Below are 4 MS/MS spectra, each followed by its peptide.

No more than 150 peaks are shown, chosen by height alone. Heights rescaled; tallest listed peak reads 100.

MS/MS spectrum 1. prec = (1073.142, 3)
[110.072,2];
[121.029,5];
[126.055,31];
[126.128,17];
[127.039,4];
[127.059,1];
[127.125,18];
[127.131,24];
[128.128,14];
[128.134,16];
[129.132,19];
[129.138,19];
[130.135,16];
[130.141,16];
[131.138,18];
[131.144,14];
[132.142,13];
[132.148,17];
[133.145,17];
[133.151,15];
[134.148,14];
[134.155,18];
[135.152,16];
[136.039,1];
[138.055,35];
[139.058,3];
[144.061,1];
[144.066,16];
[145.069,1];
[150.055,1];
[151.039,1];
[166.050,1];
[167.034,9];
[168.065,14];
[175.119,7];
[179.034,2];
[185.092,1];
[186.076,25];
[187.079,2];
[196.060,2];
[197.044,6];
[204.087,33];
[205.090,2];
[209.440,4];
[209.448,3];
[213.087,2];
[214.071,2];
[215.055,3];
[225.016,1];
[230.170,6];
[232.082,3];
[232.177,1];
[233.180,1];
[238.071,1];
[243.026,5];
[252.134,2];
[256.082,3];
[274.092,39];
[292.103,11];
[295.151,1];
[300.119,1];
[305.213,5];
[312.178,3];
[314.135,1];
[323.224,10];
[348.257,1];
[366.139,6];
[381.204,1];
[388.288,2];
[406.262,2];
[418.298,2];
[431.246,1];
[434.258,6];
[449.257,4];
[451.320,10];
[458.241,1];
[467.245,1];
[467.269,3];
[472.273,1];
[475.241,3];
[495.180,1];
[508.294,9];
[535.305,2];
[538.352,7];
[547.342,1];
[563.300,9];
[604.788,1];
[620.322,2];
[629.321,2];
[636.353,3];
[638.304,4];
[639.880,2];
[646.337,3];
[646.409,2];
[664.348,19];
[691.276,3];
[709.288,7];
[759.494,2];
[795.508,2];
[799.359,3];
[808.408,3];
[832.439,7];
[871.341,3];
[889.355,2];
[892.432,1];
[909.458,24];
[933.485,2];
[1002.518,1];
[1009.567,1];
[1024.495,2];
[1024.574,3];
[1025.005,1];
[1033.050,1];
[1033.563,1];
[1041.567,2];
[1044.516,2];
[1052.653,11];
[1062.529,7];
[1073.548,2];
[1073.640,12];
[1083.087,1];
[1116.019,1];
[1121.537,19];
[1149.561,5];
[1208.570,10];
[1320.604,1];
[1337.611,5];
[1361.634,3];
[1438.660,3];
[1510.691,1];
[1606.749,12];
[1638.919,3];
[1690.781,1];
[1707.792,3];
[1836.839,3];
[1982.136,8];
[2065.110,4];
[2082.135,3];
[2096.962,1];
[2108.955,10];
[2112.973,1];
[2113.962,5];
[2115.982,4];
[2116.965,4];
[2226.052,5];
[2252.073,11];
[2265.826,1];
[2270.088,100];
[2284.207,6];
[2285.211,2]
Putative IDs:
  (+304.21)-EETPATESPDTGLYYHR and O-linked sugar of composition HexNAc1Hex1NeuAc2 (+947.323 Da), position not fixed by the fragments: 90%
Neutral mass: 3216.404 Da
Explained peaks:
imm. H	110.072
tag reporter	126.128
tag reporter	127.125
tag reporter	127.131
tag reporter	128.128
tag reporter	128.134
tag reporter	129.132
tag reporter	129.138
tag reporter	130.135
tag reporter	130.141
tag reporter	131.138
tag reporter	131.144
tag reporter	132.142
tag reporter	132.148
tag reporter	133.145
tag reporter	133.151
tag reporter	134.148
tag reporter	134.155
tag reporter	135.152
oxonium HexNAc fragment	138.055
oxonium HexNAc fragment isotope	139.058
oxonium HexNAc fragment	144.066
oxonium HexNAc fragment isotope	145.069
oxonium HexNAc-2H2O	168.065
y1	175.119
SP internal	185.092
oxonium HexNAc-H2O	186.076
oxonium HexNAc-H2O isotope	187.079
oxonium HexNAc	204.087
oxonium HexNAc isotope	205.090
PD internal	213.087
oxonium NeuAc-H2O	274.092
oxonium NeuAc	292.103
SPD internal	300.119
whole tag	305.213
y2	312.178
ESP internal	314.135
oxonium HexHexNAc	366.139
a1	406.262
b1	434.258
y3	475.241
a2	535.305
b2	563.300
a3	636.353
y4	638.304
b3-H2O	646.337
b3	664.348
y6	808.408
b5	832.439
y7	909.458
b6	933.485
b7-H2O	1044.516
b7	1062.529
y9	1121.537
b8	1149.561
y10	1208.570
y11	1337.611
b10	1361.634
y12	1438.660
y14	1606.749
y15	1707.792
y16	1836.839
Y0	2270.088

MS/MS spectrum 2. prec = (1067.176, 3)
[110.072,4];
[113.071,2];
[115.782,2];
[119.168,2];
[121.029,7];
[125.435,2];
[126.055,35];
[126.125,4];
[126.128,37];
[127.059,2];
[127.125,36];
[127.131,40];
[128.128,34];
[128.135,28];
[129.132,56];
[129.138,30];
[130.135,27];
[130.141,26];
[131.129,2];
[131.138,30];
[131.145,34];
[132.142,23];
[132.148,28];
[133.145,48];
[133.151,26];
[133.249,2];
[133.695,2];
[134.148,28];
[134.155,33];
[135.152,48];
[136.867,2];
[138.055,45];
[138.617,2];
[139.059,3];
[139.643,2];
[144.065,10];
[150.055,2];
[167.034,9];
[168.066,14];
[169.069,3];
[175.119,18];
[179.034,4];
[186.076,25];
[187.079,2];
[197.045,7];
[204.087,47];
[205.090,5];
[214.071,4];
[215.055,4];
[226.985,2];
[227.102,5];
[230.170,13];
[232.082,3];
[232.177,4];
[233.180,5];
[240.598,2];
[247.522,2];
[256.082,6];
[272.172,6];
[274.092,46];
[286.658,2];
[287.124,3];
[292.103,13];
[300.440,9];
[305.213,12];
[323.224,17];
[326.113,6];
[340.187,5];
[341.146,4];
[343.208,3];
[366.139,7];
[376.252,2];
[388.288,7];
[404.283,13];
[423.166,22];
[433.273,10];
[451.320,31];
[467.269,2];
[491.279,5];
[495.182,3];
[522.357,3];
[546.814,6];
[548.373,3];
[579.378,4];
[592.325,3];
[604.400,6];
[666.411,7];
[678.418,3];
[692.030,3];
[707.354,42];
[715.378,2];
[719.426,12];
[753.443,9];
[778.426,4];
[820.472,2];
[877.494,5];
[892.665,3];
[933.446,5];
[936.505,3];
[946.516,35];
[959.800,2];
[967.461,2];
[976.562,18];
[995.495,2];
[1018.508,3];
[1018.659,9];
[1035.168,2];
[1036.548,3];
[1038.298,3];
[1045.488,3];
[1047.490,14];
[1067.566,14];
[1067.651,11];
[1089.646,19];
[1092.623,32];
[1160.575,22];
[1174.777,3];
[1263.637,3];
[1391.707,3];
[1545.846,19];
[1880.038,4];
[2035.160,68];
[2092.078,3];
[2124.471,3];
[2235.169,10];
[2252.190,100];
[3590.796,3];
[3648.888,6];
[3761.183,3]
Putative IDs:
  (+304.21)-ADTDPENLPEISSQK(+304.21), carrying O-linked sugar of composition HexNAc1Hex1NeuAc2 (+947.323 Da) at an undetermined site: 90%
Neutral mass: 3198.506 Da
Explained peaks:
tag reporter	126.125
tag reporter	126.128
tag reporter	127.125
tag reporter	127.131
tag reporter	128.128
tag reporter	128.135
tag reporter	129.132
tag reporter	129.138
tag reporter	130.135
tag reporter	130.141
tag reporter	131.138
tag reporter	131.145
tag reporter	132.142
tag reporter	132.148
tag reporter	133.145
tag reporter	133.151
tag reporter	134.148
tag reporter	134.155
tag reporter	135.152
oxonium HexNAc fragment	138.055
oxonium HexNAc fragment isotope	139.059
oxonium HexNAc fragment	144.065
oxonium HexNAc-2H2O	168.066
oxonium HexNAc-2H2O isotope	169.069
oxonium HexNAc-H2O	186.076
oxonium HexNAc-H2O isotope	187.079
oxonium HexNAc	204.087
oxonium HexNAc isotope	205.090
PE internal	227.102
oxonium NeuAc-H2O	274.092
oxonium NeuAc	292.103
whole tag	305.213
LPE internal	340.187
PEN internal	341.146
oxonium HexHexNAc	366.139
b1	376.252
y1	451.320
b2	491.279
y7 2+	546.814
y2	579.378
b3	592.325
y3	666.411
b4	707.354
y4	753.443
b6	933.446
b7	1047.490
y7	1092.623
b8	1160.575
y11	1545.846
Y0	2252.190

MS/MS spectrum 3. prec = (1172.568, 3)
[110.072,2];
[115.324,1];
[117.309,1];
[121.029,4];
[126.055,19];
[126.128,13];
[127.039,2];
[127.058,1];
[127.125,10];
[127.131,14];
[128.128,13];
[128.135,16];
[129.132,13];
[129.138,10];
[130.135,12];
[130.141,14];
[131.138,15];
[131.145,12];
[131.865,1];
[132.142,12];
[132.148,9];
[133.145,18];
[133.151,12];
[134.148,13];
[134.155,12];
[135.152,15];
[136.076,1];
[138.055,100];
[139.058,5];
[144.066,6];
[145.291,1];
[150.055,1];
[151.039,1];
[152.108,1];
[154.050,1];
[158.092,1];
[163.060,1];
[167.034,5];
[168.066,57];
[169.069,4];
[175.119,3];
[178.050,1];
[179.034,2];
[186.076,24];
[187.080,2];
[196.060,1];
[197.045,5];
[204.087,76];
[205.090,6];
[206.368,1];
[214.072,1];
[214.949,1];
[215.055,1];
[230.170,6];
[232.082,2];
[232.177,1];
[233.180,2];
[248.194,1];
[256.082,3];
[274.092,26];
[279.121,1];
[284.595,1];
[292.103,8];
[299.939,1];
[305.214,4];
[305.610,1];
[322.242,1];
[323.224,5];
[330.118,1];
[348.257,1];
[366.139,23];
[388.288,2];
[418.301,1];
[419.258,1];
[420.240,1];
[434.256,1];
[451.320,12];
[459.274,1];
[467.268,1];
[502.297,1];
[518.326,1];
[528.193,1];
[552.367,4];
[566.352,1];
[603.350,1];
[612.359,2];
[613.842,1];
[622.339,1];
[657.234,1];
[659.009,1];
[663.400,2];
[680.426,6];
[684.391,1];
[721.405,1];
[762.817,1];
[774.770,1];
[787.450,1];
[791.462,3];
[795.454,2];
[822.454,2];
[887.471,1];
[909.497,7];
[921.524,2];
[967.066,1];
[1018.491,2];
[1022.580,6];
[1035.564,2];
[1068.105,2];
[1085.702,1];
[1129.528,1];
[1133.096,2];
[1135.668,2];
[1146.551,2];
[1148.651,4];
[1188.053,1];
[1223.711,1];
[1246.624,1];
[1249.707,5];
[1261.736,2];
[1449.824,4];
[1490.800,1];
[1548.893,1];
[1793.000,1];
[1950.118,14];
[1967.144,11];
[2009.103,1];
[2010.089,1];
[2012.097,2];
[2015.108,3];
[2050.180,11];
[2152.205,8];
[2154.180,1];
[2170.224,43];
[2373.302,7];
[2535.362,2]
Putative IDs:
  (+304.21)-N(+1548.54)VTVNILNDQTK(+304.21): 90%
Bonds covered: 10 of 11; Taxon: Homo sapiens; Neutral mass: 3514.682 Da; Order not shown by the fragments: T3-V4
Explained peaks:
tag reporter	126.128
tag reporter	127.125
tag reporter	127.131
tag reporter	128.128
tag reporter	128.135
tag reporter	129.132
tag reporter	129.138
tag reporter	130.135
tag reporter	130.141
tag reporter	131.138
tag reporter	131.145
tag reporter	132.142
tag reporter	132.148
tag reporter	133.145
tag reporter	133.151
tag reporter	134.148
tag reporter	134.155
tag reporter	135.152
oxonium HexNAc fragment	138.055
oxonium HexNAc fragment isotope	139.058
oxonium HexNAc fragment	144.066
oxonium HexNAc-2H2O	168.066
oxonium HexNAc-2H2O isotope	169.069
oxonium HexNAc-H2O	186.076
oxonium HexNAc-H2O isotope	187.080
oxonium HexNAc	204.087
oxonium HexNAc isotope	205.090
oxonium NeuAc-H2O	274.092
oxonium NeuAc	292.103
whole tag	305.214
oxonium HexHexNAc	366.139
b1	419.258
y1	451.320
b2	518.326
oxonium Hex2HexNAc	528.193
y2	552.367
y3-NH3	663.400
y3	680.426
y4	795.454
y5	909.497
y6	1022.580
y7	1135.668
y8	1249.707
y10	1449.824
y11	1548.893
Y0	1967.144
Y1	2170.224
Y2	2373.302
Y3	2535.362

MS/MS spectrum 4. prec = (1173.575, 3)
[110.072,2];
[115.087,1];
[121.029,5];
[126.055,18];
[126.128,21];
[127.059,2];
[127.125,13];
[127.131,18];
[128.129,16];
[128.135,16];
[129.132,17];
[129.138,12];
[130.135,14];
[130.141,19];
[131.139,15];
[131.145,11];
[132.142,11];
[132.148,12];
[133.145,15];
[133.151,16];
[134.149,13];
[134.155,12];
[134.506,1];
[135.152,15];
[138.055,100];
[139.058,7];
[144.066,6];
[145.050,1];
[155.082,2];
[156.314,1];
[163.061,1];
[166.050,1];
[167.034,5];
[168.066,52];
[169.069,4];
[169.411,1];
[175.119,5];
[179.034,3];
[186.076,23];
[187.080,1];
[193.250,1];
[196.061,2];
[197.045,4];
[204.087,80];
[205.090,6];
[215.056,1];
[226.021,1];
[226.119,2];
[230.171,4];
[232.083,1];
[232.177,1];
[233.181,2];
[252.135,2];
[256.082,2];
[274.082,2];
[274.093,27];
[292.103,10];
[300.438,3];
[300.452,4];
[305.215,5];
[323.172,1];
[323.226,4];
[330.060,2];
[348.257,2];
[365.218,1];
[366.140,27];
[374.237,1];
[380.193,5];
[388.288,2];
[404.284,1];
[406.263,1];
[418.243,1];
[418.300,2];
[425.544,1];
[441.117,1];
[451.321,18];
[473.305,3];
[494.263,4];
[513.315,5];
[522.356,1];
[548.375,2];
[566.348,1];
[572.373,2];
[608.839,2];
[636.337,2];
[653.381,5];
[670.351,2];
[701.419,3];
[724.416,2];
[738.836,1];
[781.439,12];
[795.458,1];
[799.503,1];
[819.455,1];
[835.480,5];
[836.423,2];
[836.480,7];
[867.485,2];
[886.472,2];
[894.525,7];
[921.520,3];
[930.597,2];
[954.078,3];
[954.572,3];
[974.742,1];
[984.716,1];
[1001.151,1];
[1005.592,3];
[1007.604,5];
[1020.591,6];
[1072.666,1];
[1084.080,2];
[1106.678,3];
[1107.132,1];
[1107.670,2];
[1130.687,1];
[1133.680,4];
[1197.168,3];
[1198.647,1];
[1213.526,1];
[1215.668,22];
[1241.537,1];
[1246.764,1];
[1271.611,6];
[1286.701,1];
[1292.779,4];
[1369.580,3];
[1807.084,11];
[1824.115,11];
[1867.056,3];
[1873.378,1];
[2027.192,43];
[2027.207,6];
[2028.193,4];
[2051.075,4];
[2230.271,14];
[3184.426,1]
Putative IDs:
  (+304.21)-NLSVVILGASDK(+304.21), glycosylated (about 1695 Da of glycan, composition uncertain): 90%
Neutral mass: 3517.703 Da
Explained peaks:
tag reporter	126.128
tag reporter	127.125
tag reporter	127.131
tag reporter	128.129
tag reporter	128.135
tag reporter	129.132
tag reporter	129.138
tag reporter	130.135
tag reporter	130.141
tag reporter	131.139
tag reporter	131.145
tag reporter	132.142
tag reporter	132.148
tag reporter	133.145
tag reporter	133.151
tag reporter	134.149
tag reporter	134.155
tag reporter	135.152
oxonium HexNAc fragment	138.055
oxonium HexNAc fragment isotope	139.058
oxonium HexNAc fragment	144.066
oxonium HexNAc-2H2O	168.066
oxonium HexNAc-2H2O isotope	169.069
oxonium HexNAc-H2O	186.076
oxonium HexNAc-H2O isotope	187.080
oxonium HexNAc	204.087
oxonium HexNAc isotope	205.090
oxonium NeuAc-H2O	274.093
oxonium NeuAc	292.103
whole tag	305.215
oxonium HexHexNAc	366.140
y1	451.321
y2	566.348
y3	653.381
b4-NH3	701.419
y4	724.416
y5	781.439
b5-H2O	799.503
y6	894.525
b6	930.597
y7	1007.604
y8	1106.678
y10	1292.779
Y0	1824.115
Y1	2027.192
Y1 isotope	2028.193
Y2	2230.271

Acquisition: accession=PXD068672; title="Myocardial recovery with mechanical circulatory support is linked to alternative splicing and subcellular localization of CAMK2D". This sample is of Homo sapiens origin. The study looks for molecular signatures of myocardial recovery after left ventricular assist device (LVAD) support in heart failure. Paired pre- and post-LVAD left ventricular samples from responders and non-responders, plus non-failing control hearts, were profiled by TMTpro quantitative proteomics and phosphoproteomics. SP3 digestion with Lys-C/trypsin, serial TiO2 then Fe-NTA phosphopeptide enrichment, TMTpro labelling, high-pH reversed-phase fractionation into 12 fractions, nanoLC C18 on Q Exactive HF-X, MS2 by HCD. Cleavage enzyme: trypsin. For these measurements the instrument was Q Exactive HF-X. The peak lists were processed by MaxQuant, which moves fragments of known charge to their 1+ m/z.